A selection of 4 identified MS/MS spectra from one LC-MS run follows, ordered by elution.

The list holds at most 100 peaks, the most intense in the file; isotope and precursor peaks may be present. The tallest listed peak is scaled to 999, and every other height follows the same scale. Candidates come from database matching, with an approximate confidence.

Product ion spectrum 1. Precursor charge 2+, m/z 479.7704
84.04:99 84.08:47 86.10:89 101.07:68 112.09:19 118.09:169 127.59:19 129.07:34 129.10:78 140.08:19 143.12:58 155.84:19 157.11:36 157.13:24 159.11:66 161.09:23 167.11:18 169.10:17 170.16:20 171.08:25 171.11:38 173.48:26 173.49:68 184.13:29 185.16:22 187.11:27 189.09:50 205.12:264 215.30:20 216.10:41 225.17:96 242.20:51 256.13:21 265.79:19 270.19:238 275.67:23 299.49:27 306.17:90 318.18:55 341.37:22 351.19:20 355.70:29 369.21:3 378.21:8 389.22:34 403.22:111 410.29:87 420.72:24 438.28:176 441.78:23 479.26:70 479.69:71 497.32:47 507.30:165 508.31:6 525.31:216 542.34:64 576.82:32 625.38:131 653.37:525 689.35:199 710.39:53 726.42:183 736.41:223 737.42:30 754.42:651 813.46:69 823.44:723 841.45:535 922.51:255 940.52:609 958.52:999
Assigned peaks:
118.09	y(1) +V
205.12	y(2) +S
306.17	y(3) +T
689.35	y(7)
270.19	b(2) +RI
438.28	b(4) +PA
525.31	b(5) +S
653.37	b(6) +Q
754.42	b(7) +T
841.45	b(8) +S
187.11	y(2)-18
507.30	b(5)-18
318.18	b(6)-18^2+
736.41	b(7)-18
823.44	b(8)-18
242.20	a(2)
410.29	a(4)
497.32	a(5)
625.38	a(6)
726.42	a(7)
813.46	a(8)
958.52	parent
161.09	int(TS-28)
169.10	int(PA)
171.08	int(TS-18)
189.09	int(TS)
216.10	int(SQ)
256.13	int(PAS)
369.21	int(IPAS)
84.04	imm. Q-17
86.10	imm. L/I
101.07	imm. Q
112.09	imm. R-17
508.31	b(5)-18 isotope
Peptide candidates: {"RIPASQTSV": "99%"}
Mods: none; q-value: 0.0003; Source protein: Casein kinase I isoform epsilon (CSNK1E, P49674)

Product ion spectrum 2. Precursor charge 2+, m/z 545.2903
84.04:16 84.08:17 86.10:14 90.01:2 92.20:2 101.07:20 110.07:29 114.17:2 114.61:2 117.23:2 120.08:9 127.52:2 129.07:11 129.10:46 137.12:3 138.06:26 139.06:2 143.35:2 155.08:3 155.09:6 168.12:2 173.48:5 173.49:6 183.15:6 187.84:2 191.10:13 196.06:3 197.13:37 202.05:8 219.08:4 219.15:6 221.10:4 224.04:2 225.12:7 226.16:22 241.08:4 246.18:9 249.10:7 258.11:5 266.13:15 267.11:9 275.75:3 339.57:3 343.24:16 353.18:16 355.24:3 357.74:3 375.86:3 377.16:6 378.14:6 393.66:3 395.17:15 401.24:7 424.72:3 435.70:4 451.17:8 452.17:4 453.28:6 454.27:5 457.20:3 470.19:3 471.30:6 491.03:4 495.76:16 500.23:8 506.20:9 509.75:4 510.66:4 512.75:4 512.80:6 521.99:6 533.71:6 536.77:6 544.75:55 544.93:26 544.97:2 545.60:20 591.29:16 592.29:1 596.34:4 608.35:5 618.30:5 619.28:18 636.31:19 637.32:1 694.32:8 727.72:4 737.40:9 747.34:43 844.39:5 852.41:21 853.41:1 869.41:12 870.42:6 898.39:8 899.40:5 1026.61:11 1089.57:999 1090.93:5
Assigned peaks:
246.18	y(2) +KV
343.24	y(3) +P
471.30	y(4) +Q
608.35	y(5) +H
737.40	y(6) +E
225.12	b(2) +(pyro)-QI
353.18	b(3) +Q
619.28	b(5) +EH
747.34	b(6) +Q
844.39	b(7) +P
453.28	y(4)-18
454.27	y(4)-17
424.72	y(7)-17^2+
84.04	a(1)
197.13	a(2)
591.29	a(5)
536.77	parent-17^2+
1089.57	parent
84.08	imm. K-17
86.10	imm. L/I
101.07	imm. Q
110.07	imm. H
592.29	a(5) isotope
Peptide candidates: {"(pyro)-QIQEHQPKV": "90%"}
Mods: cyclisation to pyroglutamate on the N-terminus; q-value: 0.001; Source protein: Ribonuclease P protein subunit p40 (RPP40, O75818)

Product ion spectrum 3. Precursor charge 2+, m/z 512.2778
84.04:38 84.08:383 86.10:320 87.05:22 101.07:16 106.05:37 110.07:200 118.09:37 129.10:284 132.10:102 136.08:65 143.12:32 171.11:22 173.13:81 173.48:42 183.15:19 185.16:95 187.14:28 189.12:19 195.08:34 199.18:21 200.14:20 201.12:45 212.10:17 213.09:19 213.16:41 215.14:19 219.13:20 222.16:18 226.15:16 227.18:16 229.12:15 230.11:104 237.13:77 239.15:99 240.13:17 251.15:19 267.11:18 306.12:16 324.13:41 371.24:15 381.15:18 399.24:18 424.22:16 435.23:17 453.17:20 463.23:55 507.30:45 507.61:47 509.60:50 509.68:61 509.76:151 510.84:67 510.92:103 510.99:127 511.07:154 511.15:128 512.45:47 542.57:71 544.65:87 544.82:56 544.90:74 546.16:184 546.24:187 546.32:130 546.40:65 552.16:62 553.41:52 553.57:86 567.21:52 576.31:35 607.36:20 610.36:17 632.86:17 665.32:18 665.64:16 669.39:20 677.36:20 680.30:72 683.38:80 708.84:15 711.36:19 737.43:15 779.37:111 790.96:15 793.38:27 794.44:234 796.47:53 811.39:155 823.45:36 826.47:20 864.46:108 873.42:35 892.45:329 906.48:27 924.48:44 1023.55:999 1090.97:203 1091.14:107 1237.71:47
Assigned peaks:
132.10	y(1) +L
811.39	y(7)
924.48	y(8) +L
213.16	b(2) +VL
665.32	b(6)
779.37	b(7) +N
892.45	b(8) +L
227.18	y(2)-18
793.38	y(7)-18
185.16	a(2)
864.46	a(8)
1023.55	parent
324.13	int(DAH)
381.15	int(HEN)
453.17	int(DAHE)
84.04	imm. E-18
86.10	imm. L/I
87.05	imm. N
110.07	imm. H
Peptide candidates: {"VLDAHENLL": "98%"}
Mods: none; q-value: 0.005; Source protein: AP-5 complex subunit sigma-1 (AP5S1, Q9NUS5)

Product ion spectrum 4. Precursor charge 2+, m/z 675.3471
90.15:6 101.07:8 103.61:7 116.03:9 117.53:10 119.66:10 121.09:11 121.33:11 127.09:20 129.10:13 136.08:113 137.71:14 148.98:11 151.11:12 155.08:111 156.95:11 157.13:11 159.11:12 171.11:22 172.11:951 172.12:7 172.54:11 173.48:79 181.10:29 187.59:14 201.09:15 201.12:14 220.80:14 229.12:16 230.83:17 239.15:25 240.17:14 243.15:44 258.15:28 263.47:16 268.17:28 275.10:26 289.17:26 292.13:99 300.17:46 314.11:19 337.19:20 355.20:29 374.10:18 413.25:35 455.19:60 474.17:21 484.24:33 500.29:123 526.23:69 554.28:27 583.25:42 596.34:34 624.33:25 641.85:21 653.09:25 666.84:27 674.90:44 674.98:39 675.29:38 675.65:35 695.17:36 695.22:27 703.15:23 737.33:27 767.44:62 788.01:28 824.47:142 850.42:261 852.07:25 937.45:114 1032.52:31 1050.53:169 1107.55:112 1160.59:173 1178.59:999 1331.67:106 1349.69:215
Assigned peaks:
172.11	y(2) +PG-(amid)
243.15	y(3) +A
300.17	y(4) +G
413.25	y(5) +L
500.29	y(6) +S
767.44	y(9) +PGL
824.47	y(10) +G
292.13	b(2) +YQ
455.19	b(3) +Y
526.23	b(4) +A
583.25	b(5) +G
737.33	b(7) +PG
850.42	b(8) +L
937.45	b(9) +S
1050.53	b(10) +L
1107.55	b(11) +G
1178.59	b(12) +A
275.10	b(2)-17
1032.52	b(10)-18
1160.59	b(12)-18
666.84	parent-17^2+
1349.69	parent
127.09	int(GP-28)
155.08	int(GP)
171.11	int(GL)
201.12	int(LS)
258.15	int(GLS)
268.17	int(PGL)
355.20	int(PGLS)
101.07	imm. Q
136.08	imm. Y
172.12	int(GL) isotope
Peptide candidates: {"YQYAGPGLSLGAPG-(amid)": "99%"}
Mods: amidation on the C-terminus; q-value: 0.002; Source protein: Heparan-sulfate 6-O-sulfotransferase 1 (HS6ST1, O60243)

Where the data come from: The sample was prepared from Homo sapiens. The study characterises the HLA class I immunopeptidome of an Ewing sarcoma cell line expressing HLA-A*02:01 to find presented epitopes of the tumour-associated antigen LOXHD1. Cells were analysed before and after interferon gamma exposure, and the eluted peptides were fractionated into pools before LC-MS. Protease digestion: not performed. Spectra from Orbitrap Fusion.